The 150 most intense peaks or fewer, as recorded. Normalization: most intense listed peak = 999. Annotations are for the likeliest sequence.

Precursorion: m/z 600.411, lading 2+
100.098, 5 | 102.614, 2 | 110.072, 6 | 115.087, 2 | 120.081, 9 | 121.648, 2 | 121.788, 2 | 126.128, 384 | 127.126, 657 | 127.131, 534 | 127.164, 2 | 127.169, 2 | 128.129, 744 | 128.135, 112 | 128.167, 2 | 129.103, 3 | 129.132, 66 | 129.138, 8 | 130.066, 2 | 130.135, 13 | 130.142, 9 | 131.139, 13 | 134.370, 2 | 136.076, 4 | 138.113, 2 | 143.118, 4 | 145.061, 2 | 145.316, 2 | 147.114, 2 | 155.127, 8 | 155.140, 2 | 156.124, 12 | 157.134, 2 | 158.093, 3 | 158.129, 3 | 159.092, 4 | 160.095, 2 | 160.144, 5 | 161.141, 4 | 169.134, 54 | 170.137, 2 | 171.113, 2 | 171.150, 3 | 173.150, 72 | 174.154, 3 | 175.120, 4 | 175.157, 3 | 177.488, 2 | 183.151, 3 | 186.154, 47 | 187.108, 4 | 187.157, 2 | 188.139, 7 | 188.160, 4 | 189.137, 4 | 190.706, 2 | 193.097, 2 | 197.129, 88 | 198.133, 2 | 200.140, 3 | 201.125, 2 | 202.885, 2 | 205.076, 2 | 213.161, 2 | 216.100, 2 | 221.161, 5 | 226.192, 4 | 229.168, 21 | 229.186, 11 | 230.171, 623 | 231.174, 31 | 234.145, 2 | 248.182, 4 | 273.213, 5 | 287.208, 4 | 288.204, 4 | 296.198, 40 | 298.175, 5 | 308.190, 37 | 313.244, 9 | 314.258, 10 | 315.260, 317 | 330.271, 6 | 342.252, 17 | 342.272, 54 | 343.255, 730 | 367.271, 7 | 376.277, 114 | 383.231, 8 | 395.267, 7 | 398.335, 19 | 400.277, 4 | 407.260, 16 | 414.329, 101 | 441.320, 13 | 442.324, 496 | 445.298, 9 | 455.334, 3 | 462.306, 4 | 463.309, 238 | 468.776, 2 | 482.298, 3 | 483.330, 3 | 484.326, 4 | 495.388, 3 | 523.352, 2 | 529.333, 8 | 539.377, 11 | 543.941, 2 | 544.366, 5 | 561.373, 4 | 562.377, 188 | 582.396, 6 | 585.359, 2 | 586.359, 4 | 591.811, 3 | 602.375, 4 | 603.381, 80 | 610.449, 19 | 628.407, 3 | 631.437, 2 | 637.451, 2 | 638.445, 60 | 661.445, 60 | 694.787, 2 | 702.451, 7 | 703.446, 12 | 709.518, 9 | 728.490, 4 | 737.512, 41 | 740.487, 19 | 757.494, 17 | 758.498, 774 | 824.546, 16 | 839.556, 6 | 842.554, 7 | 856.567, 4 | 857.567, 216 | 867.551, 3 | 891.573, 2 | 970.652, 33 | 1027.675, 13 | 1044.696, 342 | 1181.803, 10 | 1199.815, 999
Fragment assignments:
ion	m/z
y1	376.277
y2	463.309
y3	562.377
y4	661.445
y5	758.498
y6	857.567
b1	343.255
b2	442.324
b3	539.377
b4	638.445
b5	737.512
b6	824.546
y2-H2O	445.298
y3-H2O	544.366
y5-H2O	740.487
y6-H2O	839.556
a1	315.260
a2	414.329
a4	610.449
a5	709.518
precursor	1199.815
internal VP-CO	169.134
internal VS	187.108
internal VP	197.129
internal VPV	296.198
internal PVVS	383.231
internal VPVV	395.267
whole tag	230.171
reporter	126.128
reporter	127.126
reporter	127.131
reporter	128.129
reporter	128.135
reporter	129.132
reporter	129.138
reporter	130.135
reporter	130.142
reporter	131.139
internal VP-CO M+1	170.137
internal VP M+1	198.133
whole tag M+1	231.174
Peptide call: [TMT6plex]-IVPVVSK[TMT6plex] (99%)
Modifications: a TMT 6/10/11-plex tag on the N-terminus and a TMT 6/10/11-plex tag on K7; Chemical formula: C51[13C]8H104N10[15N]2O13; Calculated mass: 1198.8055 Da; Intensity explained: 87%; Taxon: Cupriavidus necator; Precursor neutral mass: 1198.807 Da; Termini: one end was not made by the enzyme; Residues whose order the peaks leave open: none

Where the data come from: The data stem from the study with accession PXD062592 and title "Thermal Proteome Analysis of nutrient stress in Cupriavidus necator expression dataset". Source species: Cupriavidus necator H16. Recorded for this sample: strain: H16; material: cells. Digested with trypsin. Mass spectrometer used: Q Exactive. Fragments with a clear isotope pattern were recalculated as singly charged ions.